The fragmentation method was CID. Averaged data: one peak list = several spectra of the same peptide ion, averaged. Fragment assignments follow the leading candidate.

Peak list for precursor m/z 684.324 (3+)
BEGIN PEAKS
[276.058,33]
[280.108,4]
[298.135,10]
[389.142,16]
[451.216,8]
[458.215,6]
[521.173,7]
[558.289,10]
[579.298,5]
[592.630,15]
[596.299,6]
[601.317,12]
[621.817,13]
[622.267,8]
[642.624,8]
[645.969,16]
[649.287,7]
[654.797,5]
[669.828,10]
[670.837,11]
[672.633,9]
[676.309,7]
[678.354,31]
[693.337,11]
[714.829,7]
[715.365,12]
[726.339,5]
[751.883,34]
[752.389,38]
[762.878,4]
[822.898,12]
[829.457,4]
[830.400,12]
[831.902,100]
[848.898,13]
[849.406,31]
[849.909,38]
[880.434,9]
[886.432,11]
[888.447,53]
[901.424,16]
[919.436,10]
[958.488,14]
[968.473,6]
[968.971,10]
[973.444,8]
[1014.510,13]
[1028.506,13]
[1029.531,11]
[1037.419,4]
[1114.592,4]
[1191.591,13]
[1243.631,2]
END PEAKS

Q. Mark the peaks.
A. 693.337 = y6, 830.400 = y7 +H, 901.424 = y8 +A, 451.216 = y8 2+, 1014.510 = y9 +I, 621.817 = y11 2+ +EV, 678.354 = y12 2+ +I, 751.883 = y13 2+ +F, 831.902 = y14 2+ +C[Carbamidomethyl], 888.447 = y15 2+ +L, 592.630 = y15 3+, 968.473 = y16 2+ +C[Carbamidomethyl], 645.969 = y16 3+, 276.058 = b2 +DC[Carbamidomethyl], 389.142 = b3 +L, 1037.419 = b8, 676.309 = y6-NH3, 669.828 = y12-NH3 2+, 822.898 = y14-H2O 2+, 752.389 = y13 2+ isotope, 968.971 = y16 2+ isotope

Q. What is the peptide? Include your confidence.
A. {"DC[Carbamidomethyl]LC[Carbamidomethyl]FIEVIAHKDDTSK": 0.99}